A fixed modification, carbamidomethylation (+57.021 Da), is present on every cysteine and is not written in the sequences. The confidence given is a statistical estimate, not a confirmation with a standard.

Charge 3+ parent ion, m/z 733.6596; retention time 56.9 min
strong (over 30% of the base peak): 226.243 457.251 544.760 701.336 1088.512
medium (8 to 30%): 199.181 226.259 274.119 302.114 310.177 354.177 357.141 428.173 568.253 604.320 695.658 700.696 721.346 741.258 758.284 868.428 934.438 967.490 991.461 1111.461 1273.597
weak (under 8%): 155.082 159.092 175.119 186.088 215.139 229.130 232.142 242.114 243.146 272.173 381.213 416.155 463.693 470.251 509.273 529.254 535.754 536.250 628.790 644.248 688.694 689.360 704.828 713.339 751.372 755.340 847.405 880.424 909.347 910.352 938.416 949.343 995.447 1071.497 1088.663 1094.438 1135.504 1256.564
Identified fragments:
* 544.760 = y10 2+
* 1088.512 = y10
* 457.251 = y4
* 758.284 = b6
* 721.346 = y14 2+
* 991.461 = y9
* 604.320 = y5
* 741.258 = b6-NH3
* 354.177 = int(PAGQ)
* 274.119 = a2
* 302.114 = b2
* 934.438 = y8
* 357.141 = int(PGSD)
* 1273.597 = y12
* 1111.461 = b10
* 847.405 = y7
* 536.250 = y10-NH3 2+
* 186.088 = int(GQ)
* 1094.438 = b10-NH3
* 175.119 = y1
* 1071.497 = y10-NH3
* 535.754 = y10-H2O 2+
* 644.248 = b5
* 155.082 = int(PG)
* 242.114 = int(PGS)
* 159.092 = immonium W
* 229.130 = y4 2+
* 232.142 = y2
* 909.347 = b8-NH3
* 416.155 = b3
* 1256.564 = y12-NH3
* 628.790 = y12-NH3 2+
ID: DWNNNNPAGQPGSDQFPQGR
Confidence in the match: high
Modifications: none; Observed mass: 2197.957 Da

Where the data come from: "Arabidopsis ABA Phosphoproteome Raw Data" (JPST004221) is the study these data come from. The sample material stems from Arabidopsis thaliana. Sample details: strain: Col-0; genotype: wild type; material: shoot; treatment: abscisic acid (ABA); dose: 50 µM; time: 90 min; extract: phosphopeptide enrichment (HAMMOC). The protease used was trypsin. The mass spectrometer used was Q Exactive, with HCD as the fragmentation method.